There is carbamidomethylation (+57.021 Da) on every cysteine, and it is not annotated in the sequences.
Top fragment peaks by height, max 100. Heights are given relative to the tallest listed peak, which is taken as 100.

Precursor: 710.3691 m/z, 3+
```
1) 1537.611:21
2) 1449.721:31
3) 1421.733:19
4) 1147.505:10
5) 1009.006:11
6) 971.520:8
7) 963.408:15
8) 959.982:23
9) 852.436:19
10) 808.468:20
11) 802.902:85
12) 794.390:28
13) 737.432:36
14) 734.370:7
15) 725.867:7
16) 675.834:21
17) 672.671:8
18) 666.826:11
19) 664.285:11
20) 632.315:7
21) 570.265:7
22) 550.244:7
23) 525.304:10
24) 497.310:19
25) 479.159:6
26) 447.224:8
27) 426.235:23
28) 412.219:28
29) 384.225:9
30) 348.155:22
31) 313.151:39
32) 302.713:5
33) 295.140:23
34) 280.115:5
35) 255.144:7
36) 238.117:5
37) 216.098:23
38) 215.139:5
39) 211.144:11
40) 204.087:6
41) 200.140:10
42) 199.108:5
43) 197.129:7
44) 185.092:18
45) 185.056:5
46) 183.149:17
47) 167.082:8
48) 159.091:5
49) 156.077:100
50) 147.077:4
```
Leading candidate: LPSQVPFETRGPHINNSVH [90%]
Error: +1.9 ppm | Matched intensity: 53% | Bonds covered: 7 of 18 | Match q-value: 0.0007 | Protein match: Phosphatidylinositol-3,5-bisphosphate 3-phosphatase MTMR3 (Mtmr3, Q8K296) | Protein's organism: Mus musculus
Ion assignments: 156.077: y_1; 255.144: y_2; 570.265: y_5; 802.902: y_14++; 852.436: y_15++; 959.982: y_17++; 672.671: y_18+++; 211.144: b_2; 426.235: b_4; 525.304: b_5; 794.390: y_14-NH3++; 183.149: a_2; 497.310: a_5; 295.140: internal-PSQ-H2O; 313.151: internal-PSQ; 412.219: internal-PSQV

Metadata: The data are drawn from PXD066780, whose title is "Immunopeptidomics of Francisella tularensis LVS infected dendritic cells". MHC-II (I-Ab) complexes were immunoprecipitated with Y-3P antibody, acid-eluted and cleaned by SCX and C18 solid-phase extraction. Bacterial pellets were lysed in SDC and digested with Lys-C/trypsin. Nano-LC C18 reversed phase with positive-mode HCD DDA on a Q Exactive. No protease was added before measurement. Spectrometer: Q Exactive.